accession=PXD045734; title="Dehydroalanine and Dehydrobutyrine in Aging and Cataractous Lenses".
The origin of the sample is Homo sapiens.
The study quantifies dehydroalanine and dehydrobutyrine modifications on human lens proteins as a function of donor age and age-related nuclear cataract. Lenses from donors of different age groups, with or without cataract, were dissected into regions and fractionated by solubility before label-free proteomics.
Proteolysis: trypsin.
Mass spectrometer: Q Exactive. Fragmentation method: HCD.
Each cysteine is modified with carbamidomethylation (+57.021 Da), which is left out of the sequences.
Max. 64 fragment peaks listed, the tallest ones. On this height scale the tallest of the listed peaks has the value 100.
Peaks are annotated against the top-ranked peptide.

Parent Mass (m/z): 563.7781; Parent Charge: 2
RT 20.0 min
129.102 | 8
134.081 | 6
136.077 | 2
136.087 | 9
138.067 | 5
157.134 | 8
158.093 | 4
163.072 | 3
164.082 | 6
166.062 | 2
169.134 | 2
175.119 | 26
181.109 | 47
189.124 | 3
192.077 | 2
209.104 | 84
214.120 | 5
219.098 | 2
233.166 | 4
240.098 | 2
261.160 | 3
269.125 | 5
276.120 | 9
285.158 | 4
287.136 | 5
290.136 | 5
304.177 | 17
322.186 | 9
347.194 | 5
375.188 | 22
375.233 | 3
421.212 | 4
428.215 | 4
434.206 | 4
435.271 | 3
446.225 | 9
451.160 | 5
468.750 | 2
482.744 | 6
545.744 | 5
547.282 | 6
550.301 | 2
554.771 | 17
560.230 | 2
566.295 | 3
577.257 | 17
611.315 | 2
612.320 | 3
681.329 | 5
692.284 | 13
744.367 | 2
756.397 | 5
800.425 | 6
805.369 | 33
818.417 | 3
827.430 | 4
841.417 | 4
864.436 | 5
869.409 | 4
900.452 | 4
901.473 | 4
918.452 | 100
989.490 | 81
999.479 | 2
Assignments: {"y(2) +SG": 163.072, "y(5) +REE": 577.257, "y(6) +D": 692.284, "y(7) +L": 805.369, "y(8) +L": 918.452, "y(9) +A": 989.490, "b(2) +HA": 209.104, "b(3) +L": 322.186, "b(4) +L": 435.271, "b(5) +D": 550.301, "b(8) 2+ +REE": 482.744, "y(5)-NH3": 560.230, "b(3)-H2O": 304.177, "b(7)-NH3": 818.417, "a(2)": 181.109, "parent-H2O 2+": 554.771}
Leading candidate: HALLDREESG
Match confidence: secure, 99%
Precursor mass error: +0.2 ppm
Matched intensity: 64%
Backbone bonds with an ion: 6 of 9
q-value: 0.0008
Protein match: Phakinin (BFSP2, Q13515)
Species: Homo sapiens
Neutral mass: 1125.542 Da
Peptide ends: one end was not made by the enzyme
Order not fixed by the main ion series: R6-E8, S9-G10